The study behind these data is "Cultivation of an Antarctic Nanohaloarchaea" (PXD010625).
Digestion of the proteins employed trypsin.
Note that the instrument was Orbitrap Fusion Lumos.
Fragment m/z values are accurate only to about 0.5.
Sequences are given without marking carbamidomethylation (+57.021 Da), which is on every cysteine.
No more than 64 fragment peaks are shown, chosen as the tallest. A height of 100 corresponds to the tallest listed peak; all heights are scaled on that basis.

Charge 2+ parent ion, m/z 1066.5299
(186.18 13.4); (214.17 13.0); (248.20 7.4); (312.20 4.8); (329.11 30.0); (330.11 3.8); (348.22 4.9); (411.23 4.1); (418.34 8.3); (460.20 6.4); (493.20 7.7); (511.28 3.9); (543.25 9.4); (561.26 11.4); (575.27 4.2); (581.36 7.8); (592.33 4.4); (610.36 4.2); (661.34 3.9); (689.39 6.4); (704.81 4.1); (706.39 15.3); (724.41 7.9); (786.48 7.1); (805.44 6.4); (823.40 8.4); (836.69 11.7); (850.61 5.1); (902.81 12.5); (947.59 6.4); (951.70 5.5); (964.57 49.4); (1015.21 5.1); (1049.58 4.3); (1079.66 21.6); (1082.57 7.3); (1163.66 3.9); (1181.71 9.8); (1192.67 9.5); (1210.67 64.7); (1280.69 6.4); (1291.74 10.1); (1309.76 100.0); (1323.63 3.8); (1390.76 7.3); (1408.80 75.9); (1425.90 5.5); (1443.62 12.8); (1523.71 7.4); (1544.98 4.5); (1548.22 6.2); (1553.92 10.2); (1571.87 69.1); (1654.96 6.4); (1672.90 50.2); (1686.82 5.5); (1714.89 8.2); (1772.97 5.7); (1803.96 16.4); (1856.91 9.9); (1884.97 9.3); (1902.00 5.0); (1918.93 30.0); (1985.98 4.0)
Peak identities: y11 1309.76 | y12 1408.80 | y13 1571.87 | y10 1210.67 | y14 1672.90 | y8 964.57 | b3 329.11 | y16 1918.93 | y9 1079.66 | y15 1803.96 | b6-H2O 706.39 | a2 186.18 | b2 214.17 | y15^2 902.81 | b5 561.26 | y13-H2O 1553.92 | y11-H2O 1291.74 | a16 1856.91 | y10-H2O 1192.67 | b5-H2O 543.25 | b16 1884.97 | b7 823.40 | y4 418.34 | b14 1714.89 | b6 724.41 | y5 581.36 | y2 248.20 | a13 1523.71 | y12-H2O 1390.76 | y13^2 786.48 | y14-H2O 1654.96 | b7-H2O 805.44 | b4 460.20 | y8-NH3 947.59 | a14 1686.82 | y7 850.61 | y16-NH3 1902.00 | b3-NH3 312.20 | b17 1985.98
Call: NVDMTYVVMDNRIYGLTK
Match probability: 0.99
Monoisotopic mass: 2131.0442 Da | Precursor error: +0.5 ppm | Share of listed intensity explained: 84% | Cleavages seen: 14 of 17 | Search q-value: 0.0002